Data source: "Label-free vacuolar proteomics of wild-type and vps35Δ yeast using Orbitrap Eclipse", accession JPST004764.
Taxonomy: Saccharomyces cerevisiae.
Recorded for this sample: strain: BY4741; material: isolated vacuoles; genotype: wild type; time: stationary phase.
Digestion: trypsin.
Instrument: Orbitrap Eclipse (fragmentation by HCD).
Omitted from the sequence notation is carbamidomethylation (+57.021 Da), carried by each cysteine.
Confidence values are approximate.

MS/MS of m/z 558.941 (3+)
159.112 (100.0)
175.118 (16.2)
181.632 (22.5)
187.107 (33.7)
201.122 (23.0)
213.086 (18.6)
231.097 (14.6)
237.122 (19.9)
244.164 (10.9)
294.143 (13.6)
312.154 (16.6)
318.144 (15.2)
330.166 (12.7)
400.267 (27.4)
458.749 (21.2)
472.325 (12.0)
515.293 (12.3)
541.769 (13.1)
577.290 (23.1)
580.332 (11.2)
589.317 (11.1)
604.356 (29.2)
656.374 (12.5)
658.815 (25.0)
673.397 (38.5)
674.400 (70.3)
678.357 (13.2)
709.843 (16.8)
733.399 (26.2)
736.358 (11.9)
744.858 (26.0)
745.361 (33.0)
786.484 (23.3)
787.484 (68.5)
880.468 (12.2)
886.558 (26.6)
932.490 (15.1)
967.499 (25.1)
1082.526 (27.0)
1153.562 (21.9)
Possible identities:
* SVATYADSFEGFPKR (confidence 99%)
Calculated mass: 1673.8049 Da; Matched intensity: 45%; Cleavages seen: 10 of 14; From protein: Aminopeptidase Y (APE3, P37302); Location: 496-510; Observed mass: 1673.801 Da; Peptide ends: one end was not made by the enzyme; Residues the ladder does not order: S1-V2, A3-T4, G11-F12, P13-K14
Peak annotations:
159.112 (100.0) a2+
175.118 (16.2) y1+
181.632 (22.5) unknown
187.107 (33.7) b2+
201.122 (23.0) unknown
213.086 (18.6) unknown
231.097 (14.6) unknown
237.122 (19.9) unknown
244.164 (10.9) unknown
294.143 (13.6) unknown
312.154 (16.6) unknown
318.144 (15.2) unknown
330.166 (12.7) unknown
400.267 (27.4) y3+
458.749 (21.2) unknown
472.325 (12.0) unknown
515.293 (12.3) unknown
541.769 (13.1) y9++
577.290 (23.1) y10++
580.332 (11.2) unknown
589.317 (11.1) unknown
604.356 (29.2) y5+
656.374 (12.5) unknown
658.815 (25.0) y11++
673.397 (38.5) unknown
674.400 (70.3) unknown
678.357 (13.2) unknown
709.843 (16.8) unknown
733.399 (26.2) y6+
736.358 (11.9) unknown
744.858 (26.0) y13++
745.361 (33.0) y13++ iso1
786.484 (23.3) unknown
787.484 (68.5) unknown
880.468 (12.2) y7+
886.558 (26.6) unknown
932.490 (15.1) unknown
967.499 (25.1) y8+
1082.526 (27.0) y9+
1153.562 (21.9) y10+